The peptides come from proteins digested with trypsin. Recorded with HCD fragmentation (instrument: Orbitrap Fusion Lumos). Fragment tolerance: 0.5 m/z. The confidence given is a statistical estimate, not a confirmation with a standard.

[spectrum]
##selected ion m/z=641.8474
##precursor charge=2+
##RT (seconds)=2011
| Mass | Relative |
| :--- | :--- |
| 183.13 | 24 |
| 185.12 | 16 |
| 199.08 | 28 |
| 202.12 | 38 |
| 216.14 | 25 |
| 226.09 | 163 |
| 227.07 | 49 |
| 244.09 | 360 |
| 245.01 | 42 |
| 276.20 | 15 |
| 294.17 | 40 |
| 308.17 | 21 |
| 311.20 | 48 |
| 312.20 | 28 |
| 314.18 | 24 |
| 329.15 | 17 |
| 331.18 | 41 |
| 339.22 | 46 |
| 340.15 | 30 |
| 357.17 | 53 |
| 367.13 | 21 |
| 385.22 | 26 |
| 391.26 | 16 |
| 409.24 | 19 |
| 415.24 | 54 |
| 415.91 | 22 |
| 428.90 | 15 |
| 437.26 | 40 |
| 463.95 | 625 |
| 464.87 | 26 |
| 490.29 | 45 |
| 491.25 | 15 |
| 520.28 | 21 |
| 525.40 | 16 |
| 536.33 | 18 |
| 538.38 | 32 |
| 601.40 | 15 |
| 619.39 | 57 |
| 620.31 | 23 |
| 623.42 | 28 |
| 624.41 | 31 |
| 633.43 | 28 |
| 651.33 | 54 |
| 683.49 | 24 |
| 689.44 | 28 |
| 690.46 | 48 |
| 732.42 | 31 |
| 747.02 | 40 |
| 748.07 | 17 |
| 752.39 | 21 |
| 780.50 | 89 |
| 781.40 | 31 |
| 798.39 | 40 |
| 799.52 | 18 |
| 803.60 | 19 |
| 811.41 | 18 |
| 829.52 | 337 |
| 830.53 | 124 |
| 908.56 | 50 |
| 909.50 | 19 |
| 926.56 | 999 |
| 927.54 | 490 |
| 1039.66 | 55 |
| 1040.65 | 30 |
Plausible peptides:
1) ENLPPIETLEK | 99%
PTMs: none
Chemical formula: C57H95N13O20
Theoretical neutral mass: 1281.6816 Da
Annotation: 926.56 y8; 463.95 y8^2; 927.54 y8+i; 244.09 b2; 829.52 y7; 226.09 b2-H2O; 830.53 y7+i; 619.39 y5; 1039.66 y9; 415.24 y7^2; 357.17 b3; 908.56 y8-H2O; 339.22 b3-H2O; 490.29 y4; 437.26 b4-NH3; 732.42 y6; 1040.65 y9+i; 216.14 a2; 620.31 y5+i; 491.25 y4+i; 276.20 y2; 601.40 y5-H2O